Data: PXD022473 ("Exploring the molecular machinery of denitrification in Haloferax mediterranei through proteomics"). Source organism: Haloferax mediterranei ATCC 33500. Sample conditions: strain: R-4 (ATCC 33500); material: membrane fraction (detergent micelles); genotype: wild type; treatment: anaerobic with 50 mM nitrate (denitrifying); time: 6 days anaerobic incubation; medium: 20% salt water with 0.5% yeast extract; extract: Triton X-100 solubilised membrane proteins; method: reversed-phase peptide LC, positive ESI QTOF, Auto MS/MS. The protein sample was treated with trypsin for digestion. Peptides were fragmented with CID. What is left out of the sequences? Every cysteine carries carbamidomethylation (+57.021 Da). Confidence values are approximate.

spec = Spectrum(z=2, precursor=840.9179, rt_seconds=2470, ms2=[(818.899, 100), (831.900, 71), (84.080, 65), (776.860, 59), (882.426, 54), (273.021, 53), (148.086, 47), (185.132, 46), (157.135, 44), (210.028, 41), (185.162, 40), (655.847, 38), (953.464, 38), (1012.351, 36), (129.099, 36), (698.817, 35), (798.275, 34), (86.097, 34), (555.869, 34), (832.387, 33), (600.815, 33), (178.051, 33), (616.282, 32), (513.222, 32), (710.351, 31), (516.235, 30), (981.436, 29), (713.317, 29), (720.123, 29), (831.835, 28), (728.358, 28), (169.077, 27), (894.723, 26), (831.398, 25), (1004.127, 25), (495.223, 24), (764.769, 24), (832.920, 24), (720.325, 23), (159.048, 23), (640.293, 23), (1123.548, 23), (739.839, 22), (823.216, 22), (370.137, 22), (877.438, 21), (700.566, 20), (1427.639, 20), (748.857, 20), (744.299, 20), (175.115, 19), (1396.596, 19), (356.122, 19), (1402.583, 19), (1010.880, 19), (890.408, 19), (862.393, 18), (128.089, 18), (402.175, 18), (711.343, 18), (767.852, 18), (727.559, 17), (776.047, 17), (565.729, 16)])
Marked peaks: 882.43 -> y8, 953.46 -> y9, 748.86 -> y16 2+, 185.13 -> b2, 728.36 -> b9, 711.34 -> y15-H2O 2+, 739.84 -> y16-H2O 2+, 710.35 -> b9-H2O, 157.14 -> a2, 831.90 -> parent-H2O 2+, 832.39 -> parent-NH3 2+, 84.08 -> Imm-K-NH3, 86.10 -> Imm-L/I
Call: IAGGSGDGIASTSQNFAK (0.60)
Neutral mass: 1679.821 Da